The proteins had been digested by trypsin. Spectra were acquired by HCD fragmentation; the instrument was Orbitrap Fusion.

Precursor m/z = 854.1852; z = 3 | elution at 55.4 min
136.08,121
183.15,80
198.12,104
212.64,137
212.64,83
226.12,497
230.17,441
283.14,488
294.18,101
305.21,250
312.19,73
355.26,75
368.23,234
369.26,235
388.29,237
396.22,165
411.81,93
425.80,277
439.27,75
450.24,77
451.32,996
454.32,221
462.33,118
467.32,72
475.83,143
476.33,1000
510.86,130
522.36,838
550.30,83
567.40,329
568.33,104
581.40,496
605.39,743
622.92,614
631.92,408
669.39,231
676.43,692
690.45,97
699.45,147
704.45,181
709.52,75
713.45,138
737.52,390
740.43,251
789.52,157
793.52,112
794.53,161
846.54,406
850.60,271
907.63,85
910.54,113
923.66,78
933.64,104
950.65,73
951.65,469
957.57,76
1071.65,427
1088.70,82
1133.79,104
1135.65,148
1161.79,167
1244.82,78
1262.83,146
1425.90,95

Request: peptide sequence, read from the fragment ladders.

The precursor ion at m/z 854.1852 carries charge 3+, so its neutral mass is 2559.534 Da.

The y ladder begins at 19.018 (water plus a proton) and is read from the C-terminus:
y1 451.32: +432.30 = K(+304.21)
y2 522.36: +71.04 = A
y3 669.39: +147.03 = M(+15.99)
y4 740.43: +71.04 = A
y6 910.54: +170.11 = possibly A + V, or G + L/I
y8 1135.65: +225.11 = possibly P + Q
The last y ion falls 1424.89 short of MH+, which corresponds to unidentified residues

Beginning at a proton (1.007), read the b ions from the N-terminus:
b1 737.52: +736.51 = K(+304.21) with the terminal +304.21
b2 850.60: +113.08 = L/I
b3 951.65: +101.05 = T
b5 1161.79: +210.14 = possibly L/I + P
b6 1262.83: +101.04 = T
b7 1425.90: +163.07 = Y

Partial sequence: [TMTpro]-K[TMTpro]LT<210.14>TY<225.11><170.11>AM[Oxidation]AK[TMTpro]. I and L are not distinguished.

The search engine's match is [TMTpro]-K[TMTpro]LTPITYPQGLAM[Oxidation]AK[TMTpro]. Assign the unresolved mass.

PI accounts for the 210.14 gap (calc. 210.137).
PQ accounts for the 225.11 gap (calc. 225.111).
GL accounts for the 170.11 gap (calc. 170.106).
Calculated mass 2559.528 Da; observed 2559.534 Da.

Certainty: confident, 99%
Fragment annotation:
ion	m/z
b3^2	476.33
y1	451.32
y2	522.36
y3-CH4SO	605.39
y4-CH4SO	676.43
b6-H2O^2	622.92
internal PQ	226.12
b5^2	581.40
internal PQG	283.14
b3	951.65
y8-CH4SO	1071.65
b6^2	631.92
y6-CH4SO	846.54
b1	737.52
b2^2	425.80
b2	850.60
y4	740.43
whole tag	305.21
b1^2	369.26
y3	669.39
b7-H2O^2	704.45
b5	1161.79
internal PQGL	396.22
y5-CH4SO	789.52
y8	1135.65
b6	1262.83
b7^2	713.45
imm(Y)	136.08
y6	910.54
y8^2	568.33
a5	1133.79
internal PQ-CO	198.12
b3-H2O	933.64
internal LTP-H2O	294.18
b7	1425.90
b6-H2O	1244.82
a3	923.66
a1	709.52
internal LTP	312.19
b3-H2O^2	467.32